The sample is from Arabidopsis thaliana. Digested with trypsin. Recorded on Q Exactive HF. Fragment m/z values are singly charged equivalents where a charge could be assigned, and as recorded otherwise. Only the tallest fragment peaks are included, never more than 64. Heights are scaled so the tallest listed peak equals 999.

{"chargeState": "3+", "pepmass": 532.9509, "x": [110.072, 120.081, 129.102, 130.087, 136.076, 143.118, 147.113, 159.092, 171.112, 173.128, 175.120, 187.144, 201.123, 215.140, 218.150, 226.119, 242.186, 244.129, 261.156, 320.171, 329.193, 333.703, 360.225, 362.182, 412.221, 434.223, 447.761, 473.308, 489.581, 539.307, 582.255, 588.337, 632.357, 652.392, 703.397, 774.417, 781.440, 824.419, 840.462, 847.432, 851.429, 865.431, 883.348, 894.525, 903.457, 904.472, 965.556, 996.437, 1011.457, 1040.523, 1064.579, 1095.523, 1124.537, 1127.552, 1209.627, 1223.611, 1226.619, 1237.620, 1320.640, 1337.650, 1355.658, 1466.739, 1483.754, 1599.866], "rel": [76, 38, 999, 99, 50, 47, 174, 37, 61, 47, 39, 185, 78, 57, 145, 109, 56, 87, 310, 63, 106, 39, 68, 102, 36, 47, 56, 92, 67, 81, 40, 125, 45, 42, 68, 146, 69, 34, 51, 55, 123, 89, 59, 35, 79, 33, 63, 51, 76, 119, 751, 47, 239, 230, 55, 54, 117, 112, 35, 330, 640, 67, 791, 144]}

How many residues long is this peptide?
Its length is 13 residues.

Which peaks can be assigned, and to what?
147.113: y1 | 261.156: y2 | 360.225: y3 | 473.308: y4 | 588.337: y5 | 774.417: y6 | 903.457: y7 | 1040.523: y8 | 1127.552: y9 | 1226.619: y10 | 1355.658: y11 | 1483.754: y12 | 242.186: b2 | 412.221: b7++ | 1124.537: b9 | 1237.620: b10 | 129.102: y1-H2O | 130.087: y1-NH3 | 244.129: y2-NH3 | 1337.650: y11-H2O | 1466.739: y12-NH3 | 1209.627: a10 | 110.072: immonium H | 159.092: immonium W

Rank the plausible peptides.
  IKEVSHEWDLVNK, 0.99